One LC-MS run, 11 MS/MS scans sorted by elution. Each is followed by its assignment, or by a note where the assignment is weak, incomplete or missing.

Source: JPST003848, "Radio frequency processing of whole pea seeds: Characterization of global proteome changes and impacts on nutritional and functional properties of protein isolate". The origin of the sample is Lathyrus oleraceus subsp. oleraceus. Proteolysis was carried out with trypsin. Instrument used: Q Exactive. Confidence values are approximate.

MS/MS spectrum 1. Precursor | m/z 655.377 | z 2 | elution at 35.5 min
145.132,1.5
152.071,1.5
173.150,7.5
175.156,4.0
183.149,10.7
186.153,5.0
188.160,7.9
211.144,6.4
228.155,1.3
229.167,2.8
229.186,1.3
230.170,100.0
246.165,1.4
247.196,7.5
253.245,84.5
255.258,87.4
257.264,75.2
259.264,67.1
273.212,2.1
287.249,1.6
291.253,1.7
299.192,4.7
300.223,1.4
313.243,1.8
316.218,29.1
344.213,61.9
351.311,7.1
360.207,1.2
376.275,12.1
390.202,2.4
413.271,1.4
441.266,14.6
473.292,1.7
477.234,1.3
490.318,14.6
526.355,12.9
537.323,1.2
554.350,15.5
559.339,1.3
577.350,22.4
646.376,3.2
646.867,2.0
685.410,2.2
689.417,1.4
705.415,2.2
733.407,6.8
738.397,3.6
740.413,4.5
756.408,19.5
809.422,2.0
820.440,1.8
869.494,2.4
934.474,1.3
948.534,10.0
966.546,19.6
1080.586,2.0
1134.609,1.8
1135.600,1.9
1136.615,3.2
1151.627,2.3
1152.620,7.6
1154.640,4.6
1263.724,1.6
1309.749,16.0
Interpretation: unidentified

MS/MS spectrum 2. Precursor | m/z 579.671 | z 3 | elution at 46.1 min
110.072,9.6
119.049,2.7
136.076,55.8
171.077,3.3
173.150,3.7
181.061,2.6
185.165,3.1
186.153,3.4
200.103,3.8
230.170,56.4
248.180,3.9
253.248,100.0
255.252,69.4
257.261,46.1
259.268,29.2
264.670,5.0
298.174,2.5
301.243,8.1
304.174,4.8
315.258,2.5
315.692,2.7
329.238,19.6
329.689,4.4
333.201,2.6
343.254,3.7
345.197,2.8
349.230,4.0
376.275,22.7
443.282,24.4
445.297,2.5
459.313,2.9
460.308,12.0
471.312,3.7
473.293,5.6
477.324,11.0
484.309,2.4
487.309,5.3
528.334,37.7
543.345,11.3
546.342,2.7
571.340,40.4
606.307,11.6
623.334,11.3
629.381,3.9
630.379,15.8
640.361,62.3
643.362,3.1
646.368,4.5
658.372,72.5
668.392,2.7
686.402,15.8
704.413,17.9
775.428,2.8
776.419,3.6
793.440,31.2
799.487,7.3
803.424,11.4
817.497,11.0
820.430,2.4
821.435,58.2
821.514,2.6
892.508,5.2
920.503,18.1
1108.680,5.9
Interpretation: (tmt)-VNQSYVIGTS(-h2o)TK(tmt) (weak); alternatively (tmt)-VNQSYVIGT(-h2o)STK(tmt) (very weak); alternatively (tmt)-VNQSYVIGTST(-h2o)K(tmt) (very weak)
The fragments leave the site open.
Annotation for the leading candidate: Imm-Y at 136.076, int TS(-h2o) at 171.077, whole tag at 230.170, y3-H2O 2+ at 264.670, a1 at 301.243, b1 at 329.238, y1 at 376.275, b2 at 443.282, y2-H2O at 459.313, y2 at 477.324, y3-H2O at 528.334, a3 at 543.345, y3 at 546.342, b3 at 571.340, y4-H2O at 629.381, a4 at 630.379, b4-H2O at 640.361, b4 at 658.372, y5-H2O at 686.402, y5 at 704.413, a5 at 793.440, y6-H2O at 799.487, b5-H2O at 803.424, y6 at 817.497, b5 at 821.435, a6 at 892.508, b6 at 920.503

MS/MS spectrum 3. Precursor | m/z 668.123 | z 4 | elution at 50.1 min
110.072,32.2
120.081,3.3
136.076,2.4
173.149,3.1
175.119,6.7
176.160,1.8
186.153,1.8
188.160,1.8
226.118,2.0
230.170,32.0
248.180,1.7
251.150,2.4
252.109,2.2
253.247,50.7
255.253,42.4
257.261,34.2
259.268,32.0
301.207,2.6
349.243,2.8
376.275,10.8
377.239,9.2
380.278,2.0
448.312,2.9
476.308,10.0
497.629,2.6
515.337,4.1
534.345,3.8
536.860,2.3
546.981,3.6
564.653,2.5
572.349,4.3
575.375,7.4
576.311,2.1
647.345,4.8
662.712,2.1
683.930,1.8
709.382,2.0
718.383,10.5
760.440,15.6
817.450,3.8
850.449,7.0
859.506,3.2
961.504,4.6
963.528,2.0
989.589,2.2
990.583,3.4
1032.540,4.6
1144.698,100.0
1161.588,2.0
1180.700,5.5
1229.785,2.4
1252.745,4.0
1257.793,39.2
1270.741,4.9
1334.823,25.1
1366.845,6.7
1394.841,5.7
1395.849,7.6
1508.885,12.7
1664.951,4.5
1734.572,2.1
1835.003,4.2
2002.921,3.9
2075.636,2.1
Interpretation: (tmt)-VK(tmt)SLE(me)DLHNEAGSVAATATQR (moderate); alternatively (tmt)-VK(tmt)SLED(me)LHNEAGSVAATATQR (very weak)
The fragments leave the site open.
Annotation for the leading candidate: Imm-H at 110.072, y1 at 175.119, whole tag at 230.170, b5 2+ at 515.337, y5 at 576.311, y6 at 647.345, y7 at 718.383, y8 at 817.450, y10 at 961.504, y11 at 1032.540, b6 at 1144.698, y12 at 1161.588, a7 at 1229.785, b7 at 1257.793, a8 at 1366.845, b8 at 1394.841, b8 M+1 at 1395.849, b9 at 1508.885, b13-H2O at 1835.003

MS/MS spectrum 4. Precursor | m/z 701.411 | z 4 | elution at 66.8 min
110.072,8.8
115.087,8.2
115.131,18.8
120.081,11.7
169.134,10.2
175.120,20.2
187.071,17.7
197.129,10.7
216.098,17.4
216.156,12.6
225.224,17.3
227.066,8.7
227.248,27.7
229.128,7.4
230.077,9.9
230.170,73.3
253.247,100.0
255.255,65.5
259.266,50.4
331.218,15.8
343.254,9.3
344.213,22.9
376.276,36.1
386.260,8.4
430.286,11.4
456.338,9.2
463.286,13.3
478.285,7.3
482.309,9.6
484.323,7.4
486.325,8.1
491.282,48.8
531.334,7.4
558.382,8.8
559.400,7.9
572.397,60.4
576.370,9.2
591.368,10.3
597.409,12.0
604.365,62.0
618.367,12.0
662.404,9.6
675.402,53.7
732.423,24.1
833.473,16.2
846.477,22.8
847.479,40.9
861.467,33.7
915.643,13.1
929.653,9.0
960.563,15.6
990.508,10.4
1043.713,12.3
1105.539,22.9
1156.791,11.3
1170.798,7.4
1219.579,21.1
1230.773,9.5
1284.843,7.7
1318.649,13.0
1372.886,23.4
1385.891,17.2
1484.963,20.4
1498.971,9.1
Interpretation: (tmt)-NFLAGEEDNVISQVQK(tmt)PVK(tmt) (moderate)
Annotation: Imm-F at 120.081, whole tag at 230.170, b1 at 344.213, y1 at 376.276, a2 at 463.286, b2 at 491.282, y3 at 572.397, a3 at 576.370, b3 at 604.365, b4 at 675.402, b5 at 732.423, a6 at 833.473, b6 at 861.467, y4 at 929.653, b7 at 990.508, b8 at 1105.539, y6 at 1156.791, b9 at 1219.579, y7 at 1284.843, b10 at 1318.649, y9 at 1484.963

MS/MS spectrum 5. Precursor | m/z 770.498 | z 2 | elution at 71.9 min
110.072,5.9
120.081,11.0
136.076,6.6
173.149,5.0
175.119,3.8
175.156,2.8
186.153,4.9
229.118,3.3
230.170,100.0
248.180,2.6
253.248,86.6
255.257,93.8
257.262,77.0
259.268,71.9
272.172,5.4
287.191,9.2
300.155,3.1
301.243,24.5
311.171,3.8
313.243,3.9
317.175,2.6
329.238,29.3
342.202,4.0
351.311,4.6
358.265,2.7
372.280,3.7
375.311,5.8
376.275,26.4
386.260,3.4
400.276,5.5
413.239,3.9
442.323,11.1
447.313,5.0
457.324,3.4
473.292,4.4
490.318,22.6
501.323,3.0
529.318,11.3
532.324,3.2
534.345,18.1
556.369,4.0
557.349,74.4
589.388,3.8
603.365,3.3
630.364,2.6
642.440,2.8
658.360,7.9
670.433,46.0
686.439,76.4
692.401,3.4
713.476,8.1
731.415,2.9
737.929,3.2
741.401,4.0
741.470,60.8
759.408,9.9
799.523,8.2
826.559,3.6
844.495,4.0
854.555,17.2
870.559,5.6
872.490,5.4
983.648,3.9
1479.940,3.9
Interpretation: (tmt)-VLDLAIPVNK(tmt) (very strong)
Annotation: whole tag at 230.170, int DLA at 300.155, a1 at 301.243, int PVN at 311.171, b1 at 329.238, int LDL at 342.202, y1-H2O at 358.265, y1 at 376.275, int LDLA at 413.239, b2 at 442.323, y2-NH3 at 473.292, y2 at 490.318, b3 at 557.349, y3 at 589.388, a4 at 642.440, b4 at 670.433, y4 at 686.439, a5 at 713.476, b5 at 741.470, y5 at 799.523, a6 at 826.559, b6 at 854.555, y6 at 870.559, y7 at 983.648

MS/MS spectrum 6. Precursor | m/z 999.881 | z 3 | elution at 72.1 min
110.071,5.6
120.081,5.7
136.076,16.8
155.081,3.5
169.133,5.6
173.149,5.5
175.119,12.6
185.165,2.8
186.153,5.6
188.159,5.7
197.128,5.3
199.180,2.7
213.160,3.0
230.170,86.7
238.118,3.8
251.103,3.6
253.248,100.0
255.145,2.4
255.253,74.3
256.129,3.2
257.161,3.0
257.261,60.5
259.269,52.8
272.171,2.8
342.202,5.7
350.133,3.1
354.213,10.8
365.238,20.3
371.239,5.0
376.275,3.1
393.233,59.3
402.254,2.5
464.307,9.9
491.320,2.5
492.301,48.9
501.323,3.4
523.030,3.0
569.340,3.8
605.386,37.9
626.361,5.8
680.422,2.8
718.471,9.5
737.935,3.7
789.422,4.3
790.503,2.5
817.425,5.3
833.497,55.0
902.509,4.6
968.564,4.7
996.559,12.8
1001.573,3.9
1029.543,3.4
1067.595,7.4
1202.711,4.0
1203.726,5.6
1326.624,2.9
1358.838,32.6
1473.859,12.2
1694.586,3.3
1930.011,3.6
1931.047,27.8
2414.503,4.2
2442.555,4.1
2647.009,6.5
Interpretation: (tmt)-YVLLDYAPGTSN(deam)DK(tmt)VLYGPTPVR (strong)
Annotation: Imm-Y at 136.076, int PG at 155.081, int PV-CO at 169.133, y1 at 175.119, int VL-CO at 185.165, int PV at 197.128, int VL at 213.160, whole tag at 230.170, int PGT-H2O at 238.118, int PGT at 256.129, y2-NH3 at 257.161, int LLD at 342.202, int DYA at 350.133, y3-NH3 at 354.213, a1 at 365.238, y3 at 371.239, b1 at 393.233, a2 at 464.307, b2 at 492.301, y5 at 569.340, b3 at 605.386, y6 at 626.361, b4 at 718.471, y7 at 789.422, b5 at 833.497, y8 at 902.509, a6 at 968.564, b6 at 996.559, y9 at 1001.573, b7 at 1067.595, y10 at 1358.838, y11 at 1473.859, y16 at 1931.047

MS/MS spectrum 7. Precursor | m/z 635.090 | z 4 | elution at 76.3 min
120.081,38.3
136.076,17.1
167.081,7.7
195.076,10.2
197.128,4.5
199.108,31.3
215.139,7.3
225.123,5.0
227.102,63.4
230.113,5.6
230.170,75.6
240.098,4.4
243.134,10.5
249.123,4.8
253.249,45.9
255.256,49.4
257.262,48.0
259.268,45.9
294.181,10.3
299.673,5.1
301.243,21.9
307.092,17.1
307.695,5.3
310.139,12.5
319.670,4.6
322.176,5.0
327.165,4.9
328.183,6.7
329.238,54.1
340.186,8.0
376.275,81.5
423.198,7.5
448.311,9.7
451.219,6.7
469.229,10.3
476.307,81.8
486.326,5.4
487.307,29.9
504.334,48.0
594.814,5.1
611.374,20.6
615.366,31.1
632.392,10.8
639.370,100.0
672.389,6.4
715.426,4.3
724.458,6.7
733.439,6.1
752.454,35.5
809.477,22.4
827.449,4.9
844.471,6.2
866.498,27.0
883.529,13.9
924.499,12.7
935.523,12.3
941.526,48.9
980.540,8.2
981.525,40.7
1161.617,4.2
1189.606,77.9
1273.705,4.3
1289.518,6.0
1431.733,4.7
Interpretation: (tmt)-VFYLGGNPEIEFPETQE(-h2o)K(tmt) (moderate); alternatively (tmt)-VFYLGGNPEIEFPET(-h2o)QEK(tmt) (very weak)
The fragments leave the site open.
Annotation for the leading candidate: Imm-F at 120.081, Imm-Y at 136.076, int PE-CO at 199.108, int EI-CO at 215.139, int EI-H2O at 225.123, int PE at 227.102, int TQ at 230.113, whole tag at 230.170, int QE(-h2o) at 240.098, int EI at 243.134, y3-NH3 2+ at 299.673, a1 at 301.243, int PEI-H2O at 322.176, b1 at 329.238, int PEI at 340.186, y1 at 376.275, a2 at 448.311, int PEIE at 469.229, b2 at 476.307, y2 at 487.307, a3 at 611.374, y3 at 615.366, b3 at 639.370, a4 at 724.458, b4 at 752.454, b5 at 809.477, y5-H2O at 827.449, b6 at 866.498, y6-H2O at 924.499, b7 at 980.540, b9-NH3 at 1189.606, b11-NH3 at 1431.733

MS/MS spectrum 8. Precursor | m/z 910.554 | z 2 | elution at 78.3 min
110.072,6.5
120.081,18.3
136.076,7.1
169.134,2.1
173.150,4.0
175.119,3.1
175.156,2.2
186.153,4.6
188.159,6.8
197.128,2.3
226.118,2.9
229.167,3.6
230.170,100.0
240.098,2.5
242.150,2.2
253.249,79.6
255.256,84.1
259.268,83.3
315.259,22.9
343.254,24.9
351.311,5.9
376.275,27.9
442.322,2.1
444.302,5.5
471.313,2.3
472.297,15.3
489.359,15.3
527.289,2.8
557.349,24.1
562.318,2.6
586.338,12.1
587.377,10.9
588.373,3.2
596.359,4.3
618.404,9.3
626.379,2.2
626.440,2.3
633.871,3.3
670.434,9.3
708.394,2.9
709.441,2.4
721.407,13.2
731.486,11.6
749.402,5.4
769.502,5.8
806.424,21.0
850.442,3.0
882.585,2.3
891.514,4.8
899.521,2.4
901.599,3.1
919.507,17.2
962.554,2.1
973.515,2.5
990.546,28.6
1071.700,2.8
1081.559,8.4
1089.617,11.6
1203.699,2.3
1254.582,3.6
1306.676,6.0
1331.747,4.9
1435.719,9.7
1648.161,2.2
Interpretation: (tmt)-IENYGLAVLEIK(tmt) (very strong)
Annotation: Imm-Y at 136.076, whole tag at 230.170, int GLA at 242.150, a1 at 315.259, b1 at 343.254, y1 at 376.275, a2 at 444.302, b2 at 472.297, y2 at 489.359, b3 at 586.338, y3 at 618.404, a4 at 721.407, y4 at 731.486, b4 at 749.402, b5 at 806.424, a6 at 891.514, y6 at 901.599, b6 at 919.507, a7 at 962.554, b7-NH3 at 973.515, b7 at 990.546, y8 at 1071.700, b8 at 1089.617, b10 at 1331.747

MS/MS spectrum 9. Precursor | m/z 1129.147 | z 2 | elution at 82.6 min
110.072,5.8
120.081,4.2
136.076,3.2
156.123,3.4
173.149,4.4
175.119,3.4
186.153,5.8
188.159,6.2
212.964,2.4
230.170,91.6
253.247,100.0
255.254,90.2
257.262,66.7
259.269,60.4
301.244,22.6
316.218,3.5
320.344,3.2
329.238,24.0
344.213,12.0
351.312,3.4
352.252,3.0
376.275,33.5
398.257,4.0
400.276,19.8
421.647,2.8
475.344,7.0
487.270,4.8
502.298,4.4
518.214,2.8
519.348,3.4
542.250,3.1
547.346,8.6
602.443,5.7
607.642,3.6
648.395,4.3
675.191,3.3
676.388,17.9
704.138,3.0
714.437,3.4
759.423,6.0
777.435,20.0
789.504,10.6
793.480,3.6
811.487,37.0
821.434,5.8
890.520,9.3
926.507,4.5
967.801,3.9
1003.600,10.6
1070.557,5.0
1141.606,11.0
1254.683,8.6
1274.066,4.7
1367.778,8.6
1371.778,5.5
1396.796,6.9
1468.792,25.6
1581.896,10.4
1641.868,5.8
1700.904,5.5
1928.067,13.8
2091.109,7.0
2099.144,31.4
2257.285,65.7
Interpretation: (tmt)-VAFETIILAGSDGGSIVK(tmt) plus a sodium ion in place of a proton (+21.982 Da), site not determined (strong)
Annotation: Imm-F at 120.081, whole tag at 230.170, a1 at 301.244, b1 at 329.238, y1 at 376.275, b2 at 400.276, y2 at 475.344, a3 at 519.348, b3 at 547.346, a4 at 648.395, b4 at 676.388, b5-H2O at 759.423, b5 at 777.435, y6 at 789.504, b6 at 890.520, y7 at 926.507, b7 at 1003.600, y9 at 1070.557, y10 at 1141.606, y11 at 1254.683, y12 at 1367.778, b12 at 1468.792, y14 at 1581.896, prec at 2257.285

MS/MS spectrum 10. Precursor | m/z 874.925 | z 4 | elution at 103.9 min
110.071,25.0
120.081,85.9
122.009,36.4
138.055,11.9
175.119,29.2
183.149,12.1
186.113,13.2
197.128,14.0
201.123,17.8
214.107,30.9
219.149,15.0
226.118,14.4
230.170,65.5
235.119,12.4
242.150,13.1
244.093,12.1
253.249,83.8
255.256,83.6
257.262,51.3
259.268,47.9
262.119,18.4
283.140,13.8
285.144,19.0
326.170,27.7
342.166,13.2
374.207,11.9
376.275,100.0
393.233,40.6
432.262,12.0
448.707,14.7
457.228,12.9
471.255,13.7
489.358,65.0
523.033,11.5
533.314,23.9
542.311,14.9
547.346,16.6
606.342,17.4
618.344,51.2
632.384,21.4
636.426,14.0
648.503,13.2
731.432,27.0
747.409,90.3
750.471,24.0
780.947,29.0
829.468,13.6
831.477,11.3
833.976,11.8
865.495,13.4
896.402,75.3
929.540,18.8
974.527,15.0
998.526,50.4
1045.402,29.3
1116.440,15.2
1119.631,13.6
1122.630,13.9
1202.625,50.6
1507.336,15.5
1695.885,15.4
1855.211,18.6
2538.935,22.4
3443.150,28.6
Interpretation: [+229.1629]-TTTVDC[+45.9877]C[+45.9877]ATQLIDGDGVFNVSGLDNFIK[+229.1629] (strong)
Annotation: Imm-F at 120.081, whole tag at 230.170, y1 at 376.275, b2 at 432.262, y2 at 489.358, b3 at 533.314, b4 at 632.384, y3 at 636.426, b5 at 747.409, y4 at 750.471, y5 at 865.495, b6 at 896.402, b7 at 1045.402, b8 at 1116.440, y8 at 1122.630

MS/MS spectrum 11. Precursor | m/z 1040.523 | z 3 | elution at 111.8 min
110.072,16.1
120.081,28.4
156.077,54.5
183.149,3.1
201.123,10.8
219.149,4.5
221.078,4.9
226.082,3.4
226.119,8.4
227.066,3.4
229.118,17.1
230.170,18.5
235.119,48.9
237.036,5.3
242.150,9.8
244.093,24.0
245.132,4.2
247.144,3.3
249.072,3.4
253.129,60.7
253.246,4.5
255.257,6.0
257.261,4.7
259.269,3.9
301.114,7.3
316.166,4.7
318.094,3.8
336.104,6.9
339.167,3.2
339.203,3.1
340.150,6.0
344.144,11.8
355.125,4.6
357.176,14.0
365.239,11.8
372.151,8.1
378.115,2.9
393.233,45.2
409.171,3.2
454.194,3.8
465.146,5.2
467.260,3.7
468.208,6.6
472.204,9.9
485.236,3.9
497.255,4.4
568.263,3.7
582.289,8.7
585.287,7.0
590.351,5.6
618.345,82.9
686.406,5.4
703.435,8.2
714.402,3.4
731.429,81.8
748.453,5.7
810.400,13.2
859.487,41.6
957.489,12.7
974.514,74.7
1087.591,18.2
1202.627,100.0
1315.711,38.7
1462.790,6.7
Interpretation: [+229.1629]-YPQLQDLDLFVSC[+45.9877]VEINEGALMLPH (strong)
Annotation: Imm-H at 110.072, Imm-F at 120.081, y1 at 156.077, int DL-CO at 201.123, int FV-CO at 219.149, int C[+45.9877]V-CO at 221.078, int PQ at 226.119, int DL at 229.118, whole tag at 230.170, y2-H2O at 235.119, int SC[+45.9877] at 237.036, int QL at 242.150, int QD at 244.093, int LM at 245.132, int FV at 247.144, int C[+45.9877]V at 249.072, y2 at 253.129, int NEG at 301.114, int VSC[+45.9877]-H2O at 318.094, int VSC[+45.9877] at 336.104, int PQL at 339.203, int DLD at 344.144, int LQD at 357.176, a1 at 365.239, int NEGA at 372.151, int C[+45.9877]VE at 378.115, b1 at 393.233, int SC[+45.9877]VE at 465.146, int PQLQ at 467.260, int QDLD at 472.204, int QLQD at 485.236, y4 at 497.255, int PQLQD at 582.289, a3 at 590.351, b3 at 618.345, a4 at 703.435, b4-NH3 at 714.402, b4 at 731.429, b5 at 859.487, b6-NH3 at 957.489, b6 at 974.514, b7 at 1087.591, b8 at 1202.627, b9 at 1315.711, b10 at 1462.790